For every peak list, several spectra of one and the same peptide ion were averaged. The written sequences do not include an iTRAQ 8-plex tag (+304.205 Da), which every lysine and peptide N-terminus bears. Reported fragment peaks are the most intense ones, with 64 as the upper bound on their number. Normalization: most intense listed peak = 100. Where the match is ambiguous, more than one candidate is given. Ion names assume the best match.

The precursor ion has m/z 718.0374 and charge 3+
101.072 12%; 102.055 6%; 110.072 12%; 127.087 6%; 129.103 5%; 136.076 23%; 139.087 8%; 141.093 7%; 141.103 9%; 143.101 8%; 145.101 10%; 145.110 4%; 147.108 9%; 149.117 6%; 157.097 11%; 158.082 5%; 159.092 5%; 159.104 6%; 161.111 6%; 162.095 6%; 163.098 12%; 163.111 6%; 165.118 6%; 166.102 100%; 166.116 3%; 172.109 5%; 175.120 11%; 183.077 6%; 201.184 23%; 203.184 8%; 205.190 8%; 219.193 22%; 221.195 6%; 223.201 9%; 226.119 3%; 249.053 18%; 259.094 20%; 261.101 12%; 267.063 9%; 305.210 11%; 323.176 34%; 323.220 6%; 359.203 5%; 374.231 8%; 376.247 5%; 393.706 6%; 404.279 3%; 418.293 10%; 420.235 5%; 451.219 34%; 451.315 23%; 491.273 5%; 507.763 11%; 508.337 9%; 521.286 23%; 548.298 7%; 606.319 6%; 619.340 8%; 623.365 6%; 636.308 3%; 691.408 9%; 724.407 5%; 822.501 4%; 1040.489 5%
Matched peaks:
  101.07 immonium Q
  102.06 immonium E
  110.07 immonium H
  175.12 y1
  305.21 whole tag
  393.71 b4^2+
  451.22 b5^2+
  507.76 b6^2+
  521.29 b2
  636.31 y6
Best match: TDHQDLIIFEN(deam)AAFGR - 90%
Modified residues: deamidation on N11; Elemental formula: C89[13C]7H146N25[15N]O30; Explained intensity: 18%; Bond coverage: 6 of 15; Protein: Polyamine aminopropyltransferase (speE, P09158); Protein positions: 30-45

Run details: Material from Escherichia coli was analysed. Fragment ions were generated by HCD.